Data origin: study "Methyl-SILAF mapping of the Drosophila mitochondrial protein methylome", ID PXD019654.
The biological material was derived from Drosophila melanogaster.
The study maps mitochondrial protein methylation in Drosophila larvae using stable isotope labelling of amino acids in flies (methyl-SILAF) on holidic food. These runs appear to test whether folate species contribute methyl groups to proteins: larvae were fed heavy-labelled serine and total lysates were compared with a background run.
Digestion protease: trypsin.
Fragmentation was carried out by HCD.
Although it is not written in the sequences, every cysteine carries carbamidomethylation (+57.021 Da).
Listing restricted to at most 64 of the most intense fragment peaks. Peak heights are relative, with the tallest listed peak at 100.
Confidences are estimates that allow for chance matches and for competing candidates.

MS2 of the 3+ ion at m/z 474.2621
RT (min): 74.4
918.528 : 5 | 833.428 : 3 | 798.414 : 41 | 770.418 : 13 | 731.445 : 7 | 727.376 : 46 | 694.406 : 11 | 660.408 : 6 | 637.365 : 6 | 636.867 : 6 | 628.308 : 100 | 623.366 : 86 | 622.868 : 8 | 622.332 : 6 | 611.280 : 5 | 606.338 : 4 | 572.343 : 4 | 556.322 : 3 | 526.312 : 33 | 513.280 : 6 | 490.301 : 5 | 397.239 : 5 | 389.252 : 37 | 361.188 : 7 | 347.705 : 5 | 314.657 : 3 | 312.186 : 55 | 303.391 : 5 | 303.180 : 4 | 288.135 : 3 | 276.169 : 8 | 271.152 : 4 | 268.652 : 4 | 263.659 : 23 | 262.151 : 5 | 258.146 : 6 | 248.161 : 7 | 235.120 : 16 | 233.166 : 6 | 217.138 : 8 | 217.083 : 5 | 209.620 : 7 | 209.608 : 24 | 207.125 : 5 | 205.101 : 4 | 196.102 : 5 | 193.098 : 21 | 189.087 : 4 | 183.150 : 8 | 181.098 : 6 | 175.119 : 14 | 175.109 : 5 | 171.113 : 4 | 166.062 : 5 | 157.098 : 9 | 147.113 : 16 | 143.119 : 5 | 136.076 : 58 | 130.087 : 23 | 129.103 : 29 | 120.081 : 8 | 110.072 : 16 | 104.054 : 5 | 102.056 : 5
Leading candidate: NRLEDVAPHLTR
Confidence: very high, 99%
Mods: none
Monoisotopic mass: 1419.7583 Da
Matched intensity: 61%
Backbone bonds with an ion: 9 of 11
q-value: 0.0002
Neutral mass: 1419.764 Da
Residues whose order the peaks leave open: N1-R2, L3-E4
Peaks accounted for: E immonium 102.056 | H immonium 110.072 | internal-VA-CO 143.119 | internal-VA 171.113 | y1 175.119 | internal-PH-CO 207.125 | internal-PH 235.120 | y4++ 263.659 | b2 271.152 | y2 276.169 | y5-H2O++ 303.180 | y5++ 312.186 | b5++ 314.657 | y6++ 347.705 | y3 389.252 | y7++ 397.239 | b4 513.280 | y4 526.312 | y5-NH3 606.338 | b5-NH3 611.280 | y5 623.366 | b5 628.308 | y6 694.406 | b6 727.376 | a7 770.418 | b7 798.414